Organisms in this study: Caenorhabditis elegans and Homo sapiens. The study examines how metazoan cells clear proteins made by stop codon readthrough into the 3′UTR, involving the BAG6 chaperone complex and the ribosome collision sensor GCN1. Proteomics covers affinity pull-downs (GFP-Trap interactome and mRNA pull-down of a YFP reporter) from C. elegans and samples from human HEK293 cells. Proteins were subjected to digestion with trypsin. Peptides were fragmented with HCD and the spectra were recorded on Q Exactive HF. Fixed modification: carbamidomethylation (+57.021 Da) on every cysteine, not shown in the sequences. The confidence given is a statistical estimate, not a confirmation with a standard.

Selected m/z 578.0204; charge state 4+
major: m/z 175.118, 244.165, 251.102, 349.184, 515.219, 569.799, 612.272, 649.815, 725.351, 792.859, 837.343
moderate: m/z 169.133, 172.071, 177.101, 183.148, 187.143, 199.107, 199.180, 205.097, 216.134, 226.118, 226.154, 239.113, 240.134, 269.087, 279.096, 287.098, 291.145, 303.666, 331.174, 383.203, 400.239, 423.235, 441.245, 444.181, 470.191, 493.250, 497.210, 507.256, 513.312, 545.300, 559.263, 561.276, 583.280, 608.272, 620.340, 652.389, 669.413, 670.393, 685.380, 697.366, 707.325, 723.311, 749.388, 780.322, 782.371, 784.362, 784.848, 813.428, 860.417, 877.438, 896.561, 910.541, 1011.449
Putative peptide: AGDRDPLGNDCPEQDRLPQR
Certainty: very strong
Mods: only the fixed ones
Molecular formula: C92H149N33O35S
Error: -3.9 ppm
Matched intensity: 34%
Bonds covered: 10 of 19
From protein: UbiA prenyltransferase domain-containing protein 1 (UBIAD1, Q9Y5Z9)
Species: Homo sapiens
Neutral mass: 2308.052 Da
Ion assignments: 175.12 = y1; 515.22 = b5; 569.80 = y9²⁺; 792.86 = y13²⁺; 612.27 = b6; 725.35 = b7; 649.82 = y10²⁺; 782.37 = b8; 287.10 = int. GND; 497.21 = b5-H2O; 1011.45 = b10; 513.31 = y4; 707.33 = y11²⁺; 383.20 = y3-NH3; 669.41 = y5; 444.18 = int. GDRD; 652.39 = y5-NH3